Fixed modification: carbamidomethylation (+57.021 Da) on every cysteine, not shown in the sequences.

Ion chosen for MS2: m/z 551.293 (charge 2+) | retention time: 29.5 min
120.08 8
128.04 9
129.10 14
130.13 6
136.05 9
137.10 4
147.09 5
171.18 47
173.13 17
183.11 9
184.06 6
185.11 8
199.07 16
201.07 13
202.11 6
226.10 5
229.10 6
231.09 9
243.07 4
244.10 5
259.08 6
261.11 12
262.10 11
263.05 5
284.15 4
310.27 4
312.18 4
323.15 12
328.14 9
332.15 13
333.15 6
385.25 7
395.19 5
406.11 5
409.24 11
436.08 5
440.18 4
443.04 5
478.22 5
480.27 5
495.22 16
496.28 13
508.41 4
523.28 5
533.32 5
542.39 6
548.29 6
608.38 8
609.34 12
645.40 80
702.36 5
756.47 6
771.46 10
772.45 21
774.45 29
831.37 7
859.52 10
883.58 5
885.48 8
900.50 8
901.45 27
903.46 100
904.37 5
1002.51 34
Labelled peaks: y1+ 185.11, y2+ 284.15, y3+ 385.25, y4+ 548.29, y5+ 645.40, y5++ 323.15, y6+ 774.45, y7+ 903.46, y8+ 1002.51, b2+ 199.07, b3+ 328.14, y6-H2O+ 756.47, y7-H2O+ 885.48, b3-H2O+ 310.27, a2+ 171.18, p-H2O++ 542.39, imm. Y 136.05, y7+ 13C 904.37
Plausible peptides: {"VVEEPYTVR(+10)": 0.99}
Molecular formula: C43[13C]6H78N8[15N]4O16
Calculated mass: 1100.5741 Da
Intensity explained: 51%
Backbone bonds with an ion: 8 of 8
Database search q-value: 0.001
Protein: Clustered mitochondria protein homolog (CLUH, O75153)
Protein positions: 118-126
Observed mass: 1100.571 Da

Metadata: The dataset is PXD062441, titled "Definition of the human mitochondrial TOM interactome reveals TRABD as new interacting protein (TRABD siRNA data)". This sample is of Homo sapiens origin. Sample details: strain: HEK293 Flp-In T-REx; material: whole cell lysate; medium: SILAC DMEM high glucose with 10% dialyzed FBS; time: 72 h after siRNA transfection; silac mix: TRABD siRNA versus non-targeting siRNA. Protein digestion was performed with trypsin. Mass spectrometer Orbitrap Ascend, fragmentation HCD. MS2 resolution: low (0.5 m/z tolerance).